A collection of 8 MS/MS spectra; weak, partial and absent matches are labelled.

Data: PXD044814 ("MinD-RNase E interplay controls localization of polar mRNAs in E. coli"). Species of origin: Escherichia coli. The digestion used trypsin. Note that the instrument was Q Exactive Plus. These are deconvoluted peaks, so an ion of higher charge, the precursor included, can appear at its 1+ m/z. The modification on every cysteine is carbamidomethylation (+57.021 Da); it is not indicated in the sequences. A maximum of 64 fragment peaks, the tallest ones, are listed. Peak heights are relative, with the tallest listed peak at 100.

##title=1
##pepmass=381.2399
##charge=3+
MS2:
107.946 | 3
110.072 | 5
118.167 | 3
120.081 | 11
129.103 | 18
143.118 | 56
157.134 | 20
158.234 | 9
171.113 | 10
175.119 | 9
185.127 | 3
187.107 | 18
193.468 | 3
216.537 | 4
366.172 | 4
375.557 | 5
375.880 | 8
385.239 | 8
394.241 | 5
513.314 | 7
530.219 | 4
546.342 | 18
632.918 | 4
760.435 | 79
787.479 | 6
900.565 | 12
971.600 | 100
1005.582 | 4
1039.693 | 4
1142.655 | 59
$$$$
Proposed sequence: AVAIENLKKR
Probability: 0.90
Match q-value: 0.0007
Order not fixed by the main ion series: A1-V2, E5-K9
Interpreted peaks:
175.119,y1
787.479,y6
394.241,y6++
900.565,y7
971.600,y8
171.113,b2
385.239,y6-H2O++
143.118,a2
157.134,int(AI-CO)
185.127,int(AI)

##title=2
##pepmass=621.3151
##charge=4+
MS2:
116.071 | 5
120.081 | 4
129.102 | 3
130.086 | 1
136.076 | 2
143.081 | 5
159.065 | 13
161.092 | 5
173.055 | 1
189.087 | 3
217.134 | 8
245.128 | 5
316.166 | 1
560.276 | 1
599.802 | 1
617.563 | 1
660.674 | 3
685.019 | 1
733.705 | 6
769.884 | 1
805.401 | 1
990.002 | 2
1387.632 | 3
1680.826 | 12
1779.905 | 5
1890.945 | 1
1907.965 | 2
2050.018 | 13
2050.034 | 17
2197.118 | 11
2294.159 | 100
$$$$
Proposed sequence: STPFAAQVAAERCADAVKEYGIK
Probability: 0.90
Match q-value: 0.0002
Order not fixed by the main ion series: S1-T2, E11-K23
Interpreted peaks:
769.884,y13++
805.401,y14++
1680.826,y15
1779.905,y16
1907.965,y17
990.002,y18++
2050.034,y19
2197.118,y20
2294.159,y21
189.087,b2
129.102,y1-H2O
130.086,y1-NH3
1890.945,y17-NH3
161.092,a2
143.081,int(AA)
217.134,int(PF-CO)
245.128,int(PF)
316.166,int(PFA)
120.081,immonium F
136.076,immonium Y

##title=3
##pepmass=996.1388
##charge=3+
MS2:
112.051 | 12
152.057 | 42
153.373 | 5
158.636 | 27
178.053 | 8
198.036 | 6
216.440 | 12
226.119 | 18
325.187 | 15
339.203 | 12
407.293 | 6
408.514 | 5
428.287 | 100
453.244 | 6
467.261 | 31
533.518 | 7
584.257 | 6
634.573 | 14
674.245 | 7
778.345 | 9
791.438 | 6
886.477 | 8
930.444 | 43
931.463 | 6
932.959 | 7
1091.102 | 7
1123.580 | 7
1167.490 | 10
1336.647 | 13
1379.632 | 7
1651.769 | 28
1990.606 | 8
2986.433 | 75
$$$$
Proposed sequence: GANFDKYAGQDIVSNASCTTNCLAPLAK
Probability: 0.60
Interpreted peaks:
428.287,y4
886.477,y8
1167.490,b11
584.257,b11++
1379.632,b13
1651.769,b16
778.345,b7-H2O

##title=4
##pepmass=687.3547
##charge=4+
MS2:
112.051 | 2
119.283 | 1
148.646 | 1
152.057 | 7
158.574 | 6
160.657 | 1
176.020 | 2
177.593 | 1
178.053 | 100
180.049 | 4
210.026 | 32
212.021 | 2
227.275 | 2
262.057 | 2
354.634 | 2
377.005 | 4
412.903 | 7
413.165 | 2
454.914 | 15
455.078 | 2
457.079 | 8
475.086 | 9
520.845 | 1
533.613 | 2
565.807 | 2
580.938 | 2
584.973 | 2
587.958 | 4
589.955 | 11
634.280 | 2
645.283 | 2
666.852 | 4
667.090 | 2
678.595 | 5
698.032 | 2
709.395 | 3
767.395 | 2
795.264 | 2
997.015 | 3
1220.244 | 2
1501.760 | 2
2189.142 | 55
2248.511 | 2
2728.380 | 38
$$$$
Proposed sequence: QSVDQPVQTGYKAVDSM[Oxidation]IPIGRGQR
Probability: 0.60
Interpreted peaks:
565.807,y10++
997.015,y18++
698.032,y19+++
2189.142,y20
1501.760,b14
413.165,b4-NH3

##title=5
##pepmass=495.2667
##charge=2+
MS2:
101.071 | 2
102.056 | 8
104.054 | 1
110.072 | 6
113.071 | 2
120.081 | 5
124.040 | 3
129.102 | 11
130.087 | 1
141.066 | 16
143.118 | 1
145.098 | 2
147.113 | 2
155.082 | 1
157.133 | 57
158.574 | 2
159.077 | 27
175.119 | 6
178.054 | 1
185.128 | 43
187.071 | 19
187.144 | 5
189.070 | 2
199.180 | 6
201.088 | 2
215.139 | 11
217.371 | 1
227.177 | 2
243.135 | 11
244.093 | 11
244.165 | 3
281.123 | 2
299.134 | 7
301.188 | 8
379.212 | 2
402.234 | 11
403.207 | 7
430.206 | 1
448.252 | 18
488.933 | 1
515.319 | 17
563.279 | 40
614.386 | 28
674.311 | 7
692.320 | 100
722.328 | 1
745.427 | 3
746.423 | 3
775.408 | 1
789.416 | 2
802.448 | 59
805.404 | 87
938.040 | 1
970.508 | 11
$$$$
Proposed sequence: ALIEDSVSR
Probability: 0.99
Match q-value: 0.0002
Order not fixed by the main ion series: A1-L2, S6-S8
Interpreted peaks:
175.119,y1
448.252,y4
563.279,y5
692.320,y6
805.404,y7
403.207,y7++
185.128,b2
674.311,y6-H2O
157.133,a2
199.180,int(LI-CO)
215.139,int(IE-CO)
227.177,int(LI)
243.135,int(IE)
102.056,immonium E

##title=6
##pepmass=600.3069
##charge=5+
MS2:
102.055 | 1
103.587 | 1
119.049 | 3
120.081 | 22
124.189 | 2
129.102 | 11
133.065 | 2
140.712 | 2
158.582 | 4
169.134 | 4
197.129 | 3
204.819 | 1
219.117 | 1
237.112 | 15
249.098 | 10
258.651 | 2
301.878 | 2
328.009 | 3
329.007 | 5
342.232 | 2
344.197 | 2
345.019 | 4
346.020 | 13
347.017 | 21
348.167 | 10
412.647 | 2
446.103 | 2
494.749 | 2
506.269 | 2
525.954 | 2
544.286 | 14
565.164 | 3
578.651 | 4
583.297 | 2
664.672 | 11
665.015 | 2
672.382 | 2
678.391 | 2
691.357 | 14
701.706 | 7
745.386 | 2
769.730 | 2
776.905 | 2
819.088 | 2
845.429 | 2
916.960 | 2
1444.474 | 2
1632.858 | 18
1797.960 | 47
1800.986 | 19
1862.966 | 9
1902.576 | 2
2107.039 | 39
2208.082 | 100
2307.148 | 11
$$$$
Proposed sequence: [Gln->pyro-Glu]-QHVPVFVTDEMVGHKLGEFAPTRTYR
Probability: 0.90
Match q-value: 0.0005
Order not fixed by the main ion series: Q1-H2, P4-V5, M11-V12, H14-E18, F19-R26
Interpreted peaks:
506.269,y8++
525.954,y13+++
1632.858,y14
1862.966,y16
664.672,y17+++
2107.039,y18
2208.082,y19
2307.148,y20
769.730,y20+++
249.098,b2
348.167,b3
544.286,b5
691.357,b6
494.749,b9-H2O++
169.134,int(VP-CO)
197.129,int(VP)
344.197,int(PVF)
102.055,immonium E
120.081,immonium F

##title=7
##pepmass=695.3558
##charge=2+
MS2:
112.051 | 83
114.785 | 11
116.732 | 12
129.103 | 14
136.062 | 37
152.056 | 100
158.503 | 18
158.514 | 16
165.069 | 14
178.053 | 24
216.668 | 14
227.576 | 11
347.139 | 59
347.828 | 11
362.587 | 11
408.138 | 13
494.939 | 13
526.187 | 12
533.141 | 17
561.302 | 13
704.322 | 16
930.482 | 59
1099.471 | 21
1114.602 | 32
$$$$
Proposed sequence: M[Oxidation]QALLLEQQDGK
Probability: 0.90
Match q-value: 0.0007
Order not fixed by the main ion series: M1-Q2, E7-K12
Interpreted peaks:
704.322,y6
930.482,y8
1114.602,y10
347.139,b3
129.103,y1-H2O

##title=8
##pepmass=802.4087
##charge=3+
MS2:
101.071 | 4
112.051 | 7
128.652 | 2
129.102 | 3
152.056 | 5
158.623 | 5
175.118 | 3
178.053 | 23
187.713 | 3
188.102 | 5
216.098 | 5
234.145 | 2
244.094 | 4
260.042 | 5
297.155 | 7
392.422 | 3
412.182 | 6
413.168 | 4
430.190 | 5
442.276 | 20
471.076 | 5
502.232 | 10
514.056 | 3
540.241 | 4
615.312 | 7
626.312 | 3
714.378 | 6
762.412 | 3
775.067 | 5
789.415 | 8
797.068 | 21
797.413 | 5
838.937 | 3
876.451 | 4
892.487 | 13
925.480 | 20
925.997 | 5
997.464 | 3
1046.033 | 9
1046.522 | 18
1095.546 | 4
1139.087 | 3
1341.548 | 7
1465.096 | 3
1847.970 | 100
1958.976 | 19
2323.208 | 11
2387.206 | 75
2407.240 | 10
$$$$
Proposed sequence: QSVDQPVQTGYKAVDSM[Oxidation]IPIGR
Probability: 0.90
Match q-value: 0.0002
Order not fixed by the main ion series: P6-Q8, T9-D15, S16-I18, P19-G21
Interpreted peaks:
175.118,y1
442.276,y4
789.415,y7
762.412,y14++
1847.970,y17
1046.033,y19++
1095.546,y20++
1139.087,y21++
216.098,b2
430.190,b4
1958.976,y18-NH3
297.155,b3-H2O
412.182,b4-H2O
413.168,b4-NH3
540.241,b5-H2O
101.071,a1
188.102,a2
244.094,int(DQ)